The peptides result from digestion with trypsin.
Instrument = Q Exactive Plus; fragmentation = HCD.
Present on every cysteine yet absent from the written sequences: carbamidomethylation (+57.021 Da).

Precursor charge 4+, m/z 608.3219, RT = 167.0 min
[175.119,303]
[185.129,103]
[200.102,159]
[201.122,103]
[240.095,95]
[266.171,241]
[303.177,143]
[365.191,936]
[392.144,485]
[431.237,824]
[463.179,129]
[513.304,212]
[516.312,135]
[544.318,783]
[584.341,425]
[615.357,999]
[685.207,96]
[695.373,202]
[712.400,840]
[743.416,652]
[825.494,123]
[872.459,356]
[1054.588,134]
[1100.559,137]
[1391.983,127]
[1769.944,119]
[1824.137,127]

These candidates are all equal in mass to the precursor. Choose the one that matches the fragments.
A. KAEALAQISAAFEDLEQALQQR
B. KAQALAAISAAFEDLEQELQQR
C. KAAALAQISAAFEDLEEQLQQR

A; KAEALAQISAAFEDLEQALQQR. The b and y ions that match come to 13 for A, 4 for B and 4 for C.

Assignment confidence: 0.99
What each peak is:
175.119  y1
185.129  int. AL
200.102  int. AQ
201.122  int. IS
303.177  y2
392.144  int. FED
431.237  y3
463.179  int. AFED
513.304  b5
544.318  y4
584.341  b6
615.357  y5
695.373  b7-NH3
712.400  b7
743.416  y6
825.494  b8
872.459  y7
1054.588  b11
1100.559  y9